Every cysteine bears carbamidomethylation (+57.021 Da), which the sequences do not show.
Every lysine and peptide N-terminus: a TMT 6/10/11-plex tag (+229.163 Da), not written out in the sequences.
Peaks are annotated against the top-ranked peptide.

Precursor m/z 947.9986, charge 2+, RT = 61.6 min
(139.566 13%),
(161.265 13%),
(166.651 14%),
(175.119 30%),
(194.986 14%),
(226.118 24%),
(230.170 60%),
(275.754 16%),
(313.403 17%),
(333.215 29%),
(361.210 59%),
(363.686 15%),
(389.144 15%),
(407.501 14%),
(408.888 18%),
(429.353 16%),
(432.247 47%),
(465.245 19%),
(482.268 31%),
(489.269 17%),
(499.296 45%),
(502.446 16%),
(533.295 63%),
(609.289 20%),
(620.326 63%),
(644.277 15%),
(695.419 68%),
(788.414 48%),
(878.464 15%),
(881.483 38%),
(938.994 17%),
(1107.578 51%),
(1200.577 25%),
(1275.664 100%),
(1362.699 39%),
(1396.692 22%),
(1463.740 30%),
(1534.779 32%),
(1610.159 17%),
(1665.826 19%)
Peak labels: y1 = 175.119, int(PQ) = 226.118, intact tag = 230.170, a1 = 333.215, b1 = 361.210, b2 = 432.247, y4-NH3 = 482.268, y4 = 499.296, b3 = 533.295, int(PEGEPV) = 609.289, b4 = 620.326, y6 = 695.419, b6 = 788.414, y8 = 881.483, parent-H2O^2+ = 938.994, y10 = 1107.578, b10 = 1200.577, y12 = 1275.664, y13 = 1362.699, b12 = 1396.692, y14 = 1463.740, y15 = 1534.779
Sequence: MATSPAPEGEPVPQVR
Posterior probability: 99%
Also possible: none
Molecular formula: C79[13C]4H136N21[15N]O26S
Monoisotopic mass: 1893.9821 Da
Matched intensity: 77%
Backbone bonds with an ion: 9 of 15
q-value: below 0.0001
Order not shown by the fragments: P5-A6, P7-E8, G9-E10, P11-V12, P13-V15

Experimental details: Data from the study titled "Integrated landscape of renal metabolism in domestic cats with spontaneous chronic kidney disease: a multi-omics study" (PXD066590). The sample was prepared from Felis catus. Experimental condition: material: kidney cortex. The proteins were cleaved with trypsin. Mass spectrometer: Orbitrap Fusion Lumos.